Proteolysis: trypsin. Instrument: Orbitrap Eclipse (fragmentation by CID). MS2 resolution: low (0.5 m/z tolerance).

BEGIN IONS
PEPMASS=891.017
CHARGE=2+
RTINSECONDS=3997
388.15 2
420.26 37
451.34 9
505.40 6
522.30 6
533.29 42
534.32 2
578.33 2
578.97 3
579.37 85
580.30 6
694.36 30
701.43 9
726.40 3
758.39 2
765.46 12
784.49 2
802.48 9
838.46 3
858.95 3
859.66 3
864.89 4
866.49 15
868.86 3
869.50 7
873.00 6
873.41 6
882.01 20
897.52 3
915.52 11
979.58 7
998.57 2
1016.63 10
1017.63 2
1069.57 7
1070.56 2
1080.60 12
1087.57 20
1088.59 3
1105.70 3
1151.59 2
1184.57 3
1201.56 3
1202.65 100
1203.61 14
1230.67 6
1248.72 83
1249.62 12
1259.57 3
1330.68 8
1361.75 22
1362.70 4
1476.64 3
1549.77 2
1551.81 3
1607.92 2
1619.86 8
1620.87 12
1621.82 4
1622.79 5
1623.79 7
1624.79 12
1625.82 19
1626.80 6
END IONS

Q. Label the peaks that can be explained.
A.
- 451.34: y1 +K(+304.21)
- 522.30: y2 +A
- 579.37: y3 +G
- 694.36: y4 +D
- 765.46: y5 +A
- 866.49: y6 +T
- 979.58: y7 +L
- 1080.60: y8 +T
- 1151.59: y9 +A
- 1248.72: y10 +P
- 1361.75: y11 +I
- 420.26: b1 +(+304.21)-D
- 533.29: b2 +I
- 701.43: b4 +PA
- 802.48: b5 +T
- 915.52: b6 +L
- 1016.63: b7 +T
- 1087.57: b8 +A
- 1202.65: b9 +D
- 1259.57: b10 +G
- 1330.68: b11 +A
- 1230.67: y10-H2O
- 784.49: b5-H2O
- 897.52: b6-H2O
- 998.57: b7-H2O
- 1069.57: b8-H2O
- 1184.57: b9-H2O
- 882.01: precursor-H2O++
- 534.32: b2 13C
- 580.30: y3 13C
- 1017.63: b7 13C
- 1088.59: b8 13C
- 1203.61: b9 13C
- 1249.62: y10 13C
- 1362.70: y11 13C

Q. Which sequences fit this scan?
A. (+304.21)-DIPATLTADGAK(+304.21)
Confidence: confident
Other possibilities: nothing close

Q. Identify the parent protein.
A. Htaa domain-containing protein (KY5_2268c, A0A291Q6Z4), residues 174 to 185.